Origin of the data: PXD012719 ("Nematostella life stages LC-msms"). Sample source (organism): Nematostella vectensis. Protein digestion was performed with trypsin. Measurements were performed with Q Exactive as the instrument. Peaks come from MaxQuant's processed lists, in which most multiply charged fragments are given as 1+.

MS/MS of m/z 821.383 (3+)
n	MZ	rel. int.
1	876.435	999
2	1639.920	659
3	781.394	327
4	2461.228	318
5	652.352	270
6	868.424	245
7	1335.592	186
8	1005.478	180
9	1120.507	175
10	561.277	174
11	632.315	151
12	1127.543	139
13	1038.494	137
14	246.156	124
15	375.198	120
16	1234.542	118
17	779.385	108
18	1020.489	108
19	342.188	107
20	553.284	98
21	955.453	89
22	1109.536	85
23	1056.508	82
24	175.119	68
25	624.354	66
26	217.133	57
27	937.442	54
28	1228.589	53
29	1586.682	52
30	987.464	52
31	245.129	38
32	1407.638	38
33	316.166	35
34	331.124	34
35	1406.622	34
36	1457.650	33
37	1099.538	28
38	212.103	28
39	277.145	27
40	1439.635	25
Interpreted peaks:
175.119,y(1) +R
246.156,y(2) +A
375.198,y(3) +E
561.277,y(4) +W
632.315,y(5) +A
779.385,y(6) +F
876.435,y(7) +P
1005.478,y(8) +E
1120.507,y(9) +D
1234.542,y(10) +N
1335.592,y(11) +T
1406.622,y(12) +A
342.188,b(3) +RAN
553.284,b(5) +PN
277.145,b(5)²⁺
652.352,b(6) +V
781.394,b(7) +E
868.424,b(8) +S
955.453,b(9) +S
1056.508,b(10) +T
1127.543,b(11) +A
1228.589,b(12) +T
1457.650,b(14) +ND
987.464,y(8)-H2O
937.442,b(9)-H2O
1038.494,b(10)-H2O
1109.536,b(11)-H2O
624.354,a(6)
212.103,NP internal
217.133,PF-CO internal
245.129,PF internal
316.166,PFA internal
331.124,TND internal
Possible peptides:
* RANPNVESSTATNDEPFAWEAR | firm, 99%
Elemental formula: C104H156N32O38; Explained intensity: 79%; Cleavages seen: 18 of 21; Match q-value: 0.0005; From protein: Staphylococcal nuclease domain-containing protein 1 (NEMVEDRAFT_v1g183195, A7RXU0); Residues: 51-72; Taxon: Nematostella vectensis; Neutral mass: 2461.127 Da; Residues the ladder does not order: R1-N3, P4-N5